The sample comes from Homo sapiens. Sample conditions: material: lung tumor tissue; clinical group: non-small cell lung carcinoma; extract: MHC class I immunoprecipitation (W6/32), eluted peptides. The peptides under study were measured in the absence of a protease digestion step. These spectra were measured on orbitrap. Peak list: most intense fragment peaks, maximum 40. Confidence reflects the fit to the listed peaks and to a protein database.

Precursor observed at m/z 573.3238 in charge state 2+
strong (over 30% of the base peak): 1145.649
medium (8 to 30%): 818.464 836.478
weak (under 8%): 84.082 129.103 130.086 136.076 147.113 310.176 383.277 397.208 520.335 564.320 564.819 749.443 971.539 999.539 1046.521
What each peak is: 84.08 = K-NH3 immonium, 129.10 = y1-H2O, 130.09 = y1-NH3, 136.08 = Y immonium, 147.11 = y1, 310.18 = y2, 383.28 = b3, 397.21 = y3, 520.34 = b4, 564.32 = parent-H2O++, 749.44 = b7, 818.46 = b8-H2O, 836.48 = b8, 971.54 = y9-H2O, 999.54 = b9, 1145.65 = parent
Peptide matches:
* RIIHGTASYK (near certain, 99%)
Formula: C51H84N16O14
Calculated monoisotopic mass: 1144.6353 Da
Matched intensity: 95%
Bond coverage: 5 of 9
Protein: Ensconsin (MAP7, Q14244)
Protein positions: 286-295
Protein's organism: Homo sapiens
Measured neutral mass: 1144.633 Da
Order not fixed by the main ion series: R1-I3, G5-A7